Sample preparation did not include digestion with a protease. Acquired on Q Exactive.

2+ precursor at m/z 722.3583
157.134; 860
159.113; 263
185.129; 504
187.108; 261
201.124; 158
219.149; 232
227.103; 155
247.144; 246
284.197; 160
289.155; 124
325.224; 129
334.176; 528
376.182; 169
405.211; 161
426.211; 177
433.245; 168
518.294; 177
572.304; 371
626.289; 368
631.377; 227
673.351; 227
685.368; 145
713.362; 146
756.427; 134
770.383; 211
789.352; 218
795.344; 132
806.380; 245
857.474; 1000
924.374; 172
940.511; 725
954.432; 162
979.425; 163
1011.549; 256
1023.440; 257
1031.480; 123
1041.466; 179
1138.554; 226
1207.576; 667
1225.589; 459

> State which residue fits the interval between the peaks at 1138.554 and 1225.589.
The observed gap, 87.035, agrees with the residue mass of serine (S), 87.032.

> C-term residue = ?
S = serine.

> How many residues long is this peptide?
14 residues in total.

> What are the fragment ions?
1031.480 y10
185.129 b2 +AI
284.197 b3 +V
713.362 b6 +EYH
770.383 b7 +G
1138.554 b11
1225.589 b12 +S
201.124 y2-H2O
1207.576 b12-H2O
157.134 a2
685.368 a6

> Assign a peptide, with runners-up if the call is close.
  AIVEYHGPGVDSIS: 99%

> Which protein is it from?
Aconitate hydratase, mitochondrial (Aco2, Q99KI0, Mus musculus), residues 263 to 276.

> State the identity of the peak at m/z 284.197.
m/z 284.197 is b3: the first 3 residues (AIV), charge 1+.

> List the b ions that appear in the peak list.
b2, b3, b6, b7, b11 and b12.